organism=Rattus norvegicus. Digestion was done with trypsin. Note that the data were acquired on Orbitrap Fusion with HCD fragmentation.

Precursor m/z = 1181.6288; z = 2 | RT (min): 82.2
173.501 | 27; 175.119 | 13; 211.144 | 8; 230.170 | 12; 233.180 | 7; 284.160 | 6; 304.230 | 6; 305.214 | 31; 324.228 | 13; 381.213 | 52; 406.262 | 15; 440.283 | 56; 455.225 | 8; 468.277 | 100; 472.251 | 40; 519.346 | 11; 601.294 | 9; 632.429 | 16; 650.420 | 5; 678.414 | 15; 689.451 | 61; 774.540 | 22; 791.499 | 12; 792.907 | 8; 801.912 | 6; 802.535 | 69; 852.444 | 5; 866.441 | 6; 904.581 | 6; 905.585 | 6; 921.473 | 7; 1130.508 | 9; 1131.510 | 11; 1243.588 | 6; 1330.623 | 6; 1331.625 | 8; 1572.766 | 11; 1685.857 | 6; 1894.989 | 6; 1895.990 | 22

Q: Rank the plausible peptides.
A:
- (+304.21)-YPLLLQSIGQNTEEPAER, 0.99

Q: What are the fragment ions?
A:
175.119  y1
305.214  cleaved tag
324.228  int. PLL
440.283  a1
455.225  y4-NH3
468.277  b1
472.251  y4
601.294  y5
650.420  a3
678.414  b3
791.499  b4
904.581  b5
905.585  b5 M+1
1130.508  y10
1131.510  y10 M+1
1243.588  y11
1330.623  y12
1331.625  y12 M+1
1894.989  y17

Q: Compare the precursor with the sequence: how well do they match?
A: m/z calculated: 1181.6323. Resulting error: -3.0 ppm.

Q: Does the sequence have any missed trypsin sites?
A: None were missed.